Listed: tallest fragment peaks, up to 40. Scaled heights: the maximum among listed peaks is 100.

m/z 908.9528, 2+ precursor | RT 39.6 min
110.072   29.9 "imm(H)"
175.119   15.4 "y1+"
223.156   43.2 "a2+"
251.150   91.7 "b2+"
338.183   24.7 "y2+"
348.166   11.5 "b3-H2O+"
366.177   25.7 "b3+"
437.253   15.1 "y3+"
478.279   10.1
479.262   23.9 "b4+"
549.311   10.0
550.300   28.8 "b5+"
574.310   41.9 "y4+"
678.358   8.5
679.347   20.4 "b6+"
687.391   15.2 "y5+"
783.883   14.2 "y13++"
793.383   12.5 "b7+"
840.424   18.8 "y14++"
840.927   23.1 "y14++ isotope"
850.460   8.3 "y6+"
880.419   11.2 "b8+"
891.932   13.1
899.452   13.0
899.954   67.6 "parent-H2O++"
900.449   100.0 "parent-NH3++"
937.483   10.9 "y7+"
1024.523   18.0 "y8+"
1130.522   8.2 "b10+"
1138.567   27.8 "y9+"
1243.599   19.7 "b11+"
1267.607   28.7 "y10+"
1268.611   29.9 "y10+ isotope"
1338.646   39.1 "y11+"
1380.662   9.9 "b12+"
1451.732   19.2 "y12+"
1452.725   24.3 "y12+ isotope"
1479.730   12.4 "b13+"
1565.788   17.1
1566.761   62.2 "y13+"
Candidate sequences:
* HLN(+0.98)LAENSSYIHVYR | almost certain, 99%
Modified residues: deamidation on N3 | Elemental formula: C81H121N23O25 | Intensity explained: 93% | Source protein: Protein kinase C and casein kinase substrate in neurons protein 1 (PACSIN1, Q9BY11) | Species: Homo sapiens | Precursor neutral mass: 1815.891 Da

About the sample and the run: Sample species: Homo sapiens. The digesting enzyme was trypsin. The fragments were produced by HCD.